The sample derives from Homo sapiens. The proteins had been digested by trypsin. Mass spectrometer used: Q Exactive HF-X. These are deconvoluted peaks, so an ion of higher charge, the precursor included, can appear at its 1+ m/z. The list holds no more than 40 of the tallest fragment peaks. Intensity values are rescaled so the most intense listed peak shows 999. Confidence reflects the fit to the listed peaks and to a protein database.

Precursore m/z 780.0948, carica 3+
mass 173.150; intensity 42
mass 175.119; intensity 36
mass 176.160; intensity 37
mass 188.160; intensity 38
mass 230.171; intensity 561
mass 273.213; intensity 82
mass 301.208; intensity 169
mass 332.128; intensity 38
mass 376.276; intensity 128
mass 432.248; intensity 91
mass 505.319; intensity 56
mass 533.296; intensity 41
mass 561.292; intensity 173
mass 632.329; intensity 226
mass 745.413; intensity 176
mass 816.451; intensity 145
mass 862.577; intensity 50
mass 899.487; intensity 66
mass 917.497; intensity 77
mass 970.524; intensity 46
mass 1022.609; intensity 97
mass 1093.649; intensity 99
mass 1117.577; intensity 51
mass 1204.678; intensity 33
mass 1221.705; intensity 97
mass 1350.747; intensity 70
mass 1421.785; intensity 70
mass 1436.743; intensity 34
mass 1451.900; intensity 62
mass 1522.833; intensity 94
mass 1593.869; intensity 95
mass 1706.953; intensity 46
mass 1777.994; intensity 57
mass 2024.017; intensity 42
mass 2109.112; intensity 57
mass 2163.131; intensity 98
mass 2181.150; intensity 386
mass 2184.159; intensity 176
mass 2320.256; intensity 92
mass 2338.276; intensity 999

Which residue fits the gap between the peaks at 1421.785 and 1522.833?
The residue mass of threonine (T) is 101.048, which matches the gap of 101.048.

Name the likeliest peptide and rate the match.
[+229.1629]-AMEALATAEQAC[+57.0215]K[+229.1629]EK[+229.1629] [99%]

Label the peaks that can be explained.
y1 376.276 | y2 505.319 | y3 862.577 | y4 1022.609 | y5 1093.649 | y6 1221.705 | y7 1350.747 | y8 1421.785 | y9 1522.833 | y10 1593.869 | y11 1706.953 | y12 1777.994 | b1 301.208 | b2 432.248 | b3 561.292 | b4 632.329 | b5 745.413 | b6 816.451 | b7 917.497 | b9 1117.577 | y6-NH3 1204.678 | b7-H2O 899.487 | b8-H2O 970.524 | a1 273.213 | a3 533.296 | precursor 2338.276 | MEA internal 332.128 | whole tag 230.171

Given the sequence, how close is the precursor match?
Since the calculated m/z is 780.0953, the error works out to -0.6 ppm.

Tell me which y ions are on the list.
y1, y2, y3, y4, y5, y6, y7, y8, y9, y10, y11 and y12.

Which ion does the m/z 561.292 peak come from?
m/z 561.292 is due to b3, that is, the first 3 residues (AME), charge 1+.